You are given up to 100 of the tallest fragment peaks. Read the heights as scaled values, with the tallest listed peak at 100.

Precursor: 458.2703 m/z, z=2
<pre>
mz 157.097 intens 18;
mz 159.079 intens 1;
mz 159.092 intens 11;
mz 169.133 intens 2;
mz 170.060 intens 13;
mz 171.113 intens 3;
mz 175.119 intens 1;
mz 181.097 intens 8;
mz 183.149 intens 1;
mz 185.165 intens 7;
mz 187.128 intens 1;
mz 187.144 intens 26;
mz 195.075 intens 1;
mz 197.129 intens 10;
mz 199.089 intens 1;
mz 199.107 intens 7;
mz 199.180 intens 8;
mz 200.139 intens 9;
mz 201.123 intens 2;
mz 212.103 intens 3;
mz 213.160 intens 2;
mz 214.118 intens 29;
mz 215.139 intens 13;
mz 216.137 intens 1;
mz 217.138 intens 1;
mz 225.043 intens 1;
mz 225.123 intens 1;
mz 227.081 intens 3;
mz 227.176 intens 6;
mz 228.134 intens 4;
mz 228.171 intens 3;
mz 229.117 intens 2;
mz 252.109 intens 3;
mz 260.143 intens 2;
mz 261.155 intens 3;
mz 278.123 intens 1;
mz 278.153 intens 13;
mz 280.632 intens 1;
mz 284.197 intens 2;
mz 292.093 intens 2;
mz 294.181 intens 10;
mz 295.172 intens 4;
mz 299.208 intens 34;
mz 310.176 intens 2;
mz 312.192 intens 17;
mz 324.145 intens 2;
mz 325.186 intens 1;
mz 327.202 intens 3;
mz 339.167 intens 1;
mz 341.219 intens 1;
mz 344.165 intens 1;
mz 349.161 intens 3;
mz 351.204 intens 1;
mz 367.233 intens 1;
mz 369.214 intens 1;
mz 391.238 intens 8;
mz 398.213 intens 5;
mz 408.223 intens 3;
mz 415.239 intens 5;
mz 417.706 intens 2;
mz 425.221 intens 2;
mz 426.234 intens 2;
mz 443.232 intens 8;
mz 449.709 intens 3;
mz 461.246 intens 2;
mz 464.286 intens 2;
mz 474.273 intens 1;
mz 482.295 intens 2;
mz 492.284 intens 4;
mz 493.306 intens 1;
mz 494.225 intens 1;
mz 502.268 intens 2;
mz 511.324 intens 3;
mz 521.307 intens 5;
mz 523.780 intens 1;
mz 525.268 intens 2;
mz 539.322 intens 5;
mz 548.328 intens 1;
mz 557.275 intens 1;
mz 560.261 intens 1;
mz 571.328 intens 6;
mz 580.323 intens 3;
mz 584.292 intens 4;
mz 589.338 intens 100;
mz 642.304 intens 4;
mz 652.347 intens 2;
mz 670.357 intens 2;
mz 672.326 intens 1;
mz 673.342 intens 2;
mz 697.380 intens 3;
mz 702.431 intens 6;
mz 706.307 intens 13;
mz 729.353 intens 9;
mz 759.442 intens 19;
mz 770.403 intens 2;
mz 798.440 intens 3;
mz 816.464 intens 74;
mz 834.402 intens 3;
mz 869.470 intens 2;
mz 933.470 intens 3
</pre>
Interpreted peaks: b2 (157.10), internal-GI (171.11), internal-PT-H2O (181.10), internal-TI-CO (187.14), internal-TI-H2O (197.13), internal-PT (199.11), b3 (214.12), internal-TI (215.14), internal-GGI (228.13), y2-H2O (260.14), y2 (278.15), internal-IPT-H2O (294.18), y5^2 (295.17), a4 (299.21), internal-IPT (312.19), internal-GGIP (325.19), b4 (327.20), internal-GIPT (369.21), y3 (391.24), internal-PTIM (443.23), y4-H2O (474.27), y4 (492.28), y5-H2O (571.33), y5 (589.34), y7 (759.44), y8 (816.46)
Match: VGGIPTIMK
Confidence: confident
Lower-ranked matches: none in contention
Modified residues: none
Chemical formula: C41H74N10O11S
Calculated monoisotopic mass: 914.5259 Da
Share of listed intensity explained: 66%
Bonds covered: 7 of 8
Protein: Dihydroxy-acid dehydratase (ilvD, O67009)
Residues: 319-327
Organism: Aquifex aeolicus
Precursor neutral mass: 914.526 Da
Order taken from the database: M8-K9

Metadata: Taxon: Aquifex aeolicus. The proteins underwent trypsin digestion. Note that the data were acquired on Q Exactive with HCD fragmentation.